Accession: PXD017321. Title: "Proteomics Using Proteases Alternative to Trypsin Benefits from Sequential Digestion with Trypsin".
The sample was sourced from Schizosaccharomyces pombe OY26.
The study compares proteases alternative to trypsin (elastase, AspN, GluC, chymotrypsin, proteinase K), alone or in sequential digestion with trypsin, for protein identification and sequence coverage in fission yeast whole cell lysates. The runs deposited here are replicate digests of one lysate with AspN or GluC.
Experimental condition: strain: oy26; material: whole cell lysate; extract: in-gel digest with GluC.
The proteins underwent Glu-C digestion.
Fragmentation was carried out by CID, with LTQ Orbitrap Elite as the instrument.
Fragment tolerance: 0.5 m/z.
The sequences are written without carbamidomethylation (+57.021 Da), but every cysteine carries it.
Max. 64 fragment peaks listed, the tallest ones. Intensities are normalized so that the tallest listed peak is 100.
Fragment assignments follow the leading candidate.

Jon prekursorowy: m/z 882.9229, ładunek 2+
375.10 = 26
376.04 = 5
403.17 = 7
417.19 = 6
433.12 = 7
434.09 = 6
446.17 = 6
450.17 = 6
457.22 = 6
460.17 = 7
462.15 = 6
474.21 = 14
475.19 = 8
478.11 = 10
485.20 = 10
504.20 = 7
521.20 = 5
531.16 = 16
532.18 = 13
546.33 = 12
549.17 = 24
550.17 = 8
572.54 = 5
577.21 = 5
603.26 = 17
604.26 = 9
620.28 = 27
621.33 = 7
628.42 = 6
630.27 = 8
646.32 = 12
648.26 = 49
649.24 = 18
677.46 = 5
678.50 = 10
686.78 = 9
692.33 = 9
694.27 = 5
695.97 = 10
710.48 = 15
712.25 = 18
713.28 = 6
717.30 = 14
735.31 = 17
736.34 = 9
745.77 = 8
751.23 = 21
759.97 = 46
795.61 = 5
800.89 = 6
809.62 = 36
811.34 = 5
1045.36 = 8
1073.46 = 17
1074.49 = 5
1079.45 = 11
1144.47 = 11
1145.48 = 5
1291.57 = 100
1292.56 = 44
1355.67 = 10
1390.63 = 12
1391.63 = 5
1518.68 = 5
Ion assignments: 375.10 = b3, 376.04 = b3 iso1, 446.17 = a4, 457.22 = b4-NH3, 460.17 = y8++, 474.21 = b4, 531.16 = y9-H2O++, 577.21 = y5-H2O, 646.32 = y11++, 678.50 = b12++, 686.78 = y12-H2O++, 692.33 = y6, 695.97 = y12++, 759.97 = y13++ or b13++, 809.62 = y14++ or b14++, 1073.46 = b9, 1074.49 = b9 iso1, 1079.45 = y9, 1291.57 = y11, 1292.56 = y11 iso1, 1355.67 = b12, 1390.63 = y12, 1391.63 = y12 iso1
First choice: FVQVPDCRAPNAYVE
How sure: confident
Modifications: only the fixed ones | Formula: C78H117N21O24S | Calculated mass: 1763.8301 Da | Cleavages seen: 6 of 14 | From protein: Putative uncharacterized oxidoreductase C1773.04 (SPBC1773.04, O94563) | Position in protein: 55-69 | Organism: Schizosaccharomyces pombe | Residues whose order the peaks leave open: F1-Q3, P5-D6, R8-A9, P10-A12, Y13-E15